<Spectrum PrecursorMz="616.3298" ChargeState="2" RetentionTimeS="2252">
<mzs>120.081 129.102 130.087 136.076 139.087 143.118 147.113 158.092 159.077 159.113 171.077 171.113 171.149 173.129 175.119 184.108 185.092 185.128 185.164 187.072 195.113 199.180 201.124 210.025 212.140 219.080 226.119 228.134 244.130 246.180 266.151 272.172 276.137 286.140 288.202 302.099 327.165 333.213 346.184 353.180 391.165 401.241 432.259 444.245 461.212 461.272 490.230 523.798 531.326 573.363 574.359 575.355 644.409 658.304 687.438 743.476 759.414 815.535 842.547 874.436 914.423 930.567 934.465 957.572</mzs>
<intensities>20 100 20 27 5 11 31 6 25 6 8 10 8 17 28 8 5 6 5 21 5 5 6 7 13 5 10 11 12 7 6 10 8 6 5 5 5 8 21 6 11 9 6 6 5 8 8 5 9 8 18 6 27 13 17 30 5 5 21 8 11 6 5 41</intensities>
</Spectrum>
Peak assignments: {"147.113": "y1", "246.180": "y2", "333.213": "y3", "461.272": "y4", "574.359": "y5", "687.438": "y6", "815.535": "y7", "930.567": "y8", "187.072": "b2", "302.099": "b3", "658.304": "b6", "129.102": "y1-H2O", "130.087": "y1-NH3", "444.245": "y4-NH3", "159.077": "a2"}
Candidate: DADDKIIQSVK
P(correct): 99%
Molecular formula: C52H90N14O20 | Calculated monoisotopic mass: 1230.6456 Da | Precursor error: -0.4 ppm | Matched intensity: 35% | Bond coverage: 9 of 10 | Stretches of unproven order: D1-A2

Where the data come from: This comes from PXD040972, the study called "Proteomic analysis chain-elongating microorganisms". The sample: organism: Clostridium kluyveri-dominated enrichment culture; material: cell pellet; medium: mineral medium. The proteins were cleaved with trypsin. MS instrument: Q Exactive | fragmentation: HCD.